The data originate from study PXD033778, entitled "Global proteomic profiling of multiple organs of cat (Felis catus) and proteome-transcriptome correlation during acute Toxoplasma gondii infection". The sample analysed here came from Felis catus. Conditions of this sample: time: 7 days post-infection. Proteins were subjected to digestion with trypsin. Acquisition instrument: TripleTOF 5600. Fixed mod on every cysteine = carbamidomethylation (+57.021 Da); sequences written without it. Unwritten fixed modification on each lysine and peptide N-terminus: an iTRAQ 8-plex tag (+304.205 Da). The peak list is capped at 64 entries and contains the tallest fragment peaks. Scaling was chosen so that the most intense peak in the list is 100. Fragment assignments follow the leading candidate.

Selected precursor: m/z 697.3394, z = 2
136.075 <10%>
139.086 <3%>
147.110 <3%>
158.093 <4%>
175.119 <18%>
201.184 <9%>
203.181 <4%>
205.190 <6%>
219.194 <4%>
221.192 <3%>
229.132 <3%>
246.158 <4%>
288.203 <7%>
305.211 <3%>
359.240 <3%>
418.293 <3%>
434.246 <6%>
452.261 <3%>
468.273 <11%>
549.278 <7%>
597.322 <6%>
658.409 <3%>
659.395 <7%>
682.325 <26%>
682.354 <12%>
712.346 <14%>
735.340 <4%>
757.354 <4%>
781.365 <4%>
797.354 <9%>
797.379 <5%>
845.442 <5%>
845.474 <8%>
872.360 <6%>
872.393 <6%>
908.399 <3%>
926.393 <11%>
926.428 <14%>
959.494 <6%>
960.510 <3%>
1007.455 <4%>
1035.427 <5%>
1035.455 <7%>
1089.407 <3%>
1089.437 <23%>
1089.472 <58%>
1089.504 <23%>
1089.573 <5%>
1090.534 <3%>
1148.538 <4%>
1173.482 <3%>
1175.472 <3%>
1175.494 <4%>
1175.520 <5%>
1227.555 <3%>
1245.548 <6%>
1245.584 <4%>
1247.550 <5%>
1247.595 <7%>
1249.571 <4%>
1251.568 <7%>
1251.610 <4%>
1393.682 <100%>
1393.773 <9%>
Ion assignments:
y1+ +R: 175.119
y2+ +A: 246.158
y3+ +L: 359.240
y5+ +CY: 682.325
y6+ +D: 797.354
y7+ +E: 926.393
b1+ +Y: 468.273
b2+ +E: 597.322
b3+ +D: 712.346
b4+ +C: 872.393
b5+ +Y: 1035.427
b6+ +L: 1148.538
y1-NH3+: 158.093
y2-NH3+: 229.132
y7-H2O+: 908.399
immonium Y: 136.075
tag ion: 305.211
Leading candidate: YEDCYLAR (firm, 99%)
Chemical formula: C54[13C]7H92N15[15N]O19S
Calculated mass: 1392.6651 Da
Share of listed intensity explained: 25%
Bond coverage: 7 of 7
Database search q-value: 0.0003
Protein: Serotransferrin (TF, A0ABI7XZV6)
Protein positions: 262-269
Taxon: Felis catus
Stretches of unproven order: none